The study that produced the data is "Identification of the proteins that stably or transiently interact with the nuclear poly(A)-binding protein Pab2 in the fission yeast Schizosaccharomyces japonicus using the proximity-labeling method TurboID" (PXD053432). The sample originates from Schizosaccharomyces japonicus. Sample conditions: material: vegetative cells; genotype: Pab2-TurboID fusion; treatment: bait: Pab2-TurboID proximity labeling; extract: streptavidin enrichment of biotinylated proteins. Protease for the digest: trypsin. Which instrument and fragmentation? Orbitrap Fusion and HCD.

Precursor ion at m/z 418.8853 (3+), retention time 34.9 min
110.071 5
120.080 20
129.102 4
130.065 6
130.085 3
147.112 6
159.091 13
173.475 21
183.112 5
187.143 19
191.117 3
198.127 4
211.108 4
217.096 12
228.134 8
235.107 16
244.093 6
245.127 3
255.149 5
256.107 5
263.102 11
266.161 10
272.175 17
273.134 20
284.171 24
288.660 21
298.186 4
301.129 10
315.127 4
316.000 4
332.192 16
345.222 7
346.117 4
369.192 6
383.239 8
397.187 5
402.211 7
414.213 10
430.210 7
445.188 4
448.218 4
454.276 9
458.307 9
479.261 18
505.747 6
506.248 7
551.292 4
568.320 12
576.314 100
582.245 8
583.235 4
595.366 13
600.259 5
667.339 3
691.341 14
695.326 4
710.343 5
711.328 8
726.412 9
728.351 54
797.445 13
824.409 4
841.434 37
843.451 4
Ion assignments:
- 147.112: y1
- 284.171: y2
- 383.239: y3
- 454.276: y4
- 568.320: y5
- 728.351: y6
- 841.434: y7
- 228.134: b2
- 414.213: b3
- 129.102: y1-H2O
- 130.085: y1-NH3
- 266.161: y2-H2O
- 551.292: y5-NH3
- 711.328: y6-NH3
- 824.409: y7-NH3
- 505.747: y8-NH3++
- 211.108: b2-NH3
- 397.187: b3-NH3
- 346.117: int C[Carbamidomethyl]NA
- 445.188: int C[Carbamidomethyl]NAV
- 110.071: immonium H
- 159.091: immonium W
- 506.248: y8-NH3++ 13C
Top candidate: INWIC[Carbamidomethyl]NAVHK
Confidence in the match: 0.99
Mass error: +0.1 ppm; Share of listed intensity explained: 34%; Neutral mass: 1253.634 Da; Stretches of unproven order: I1-N2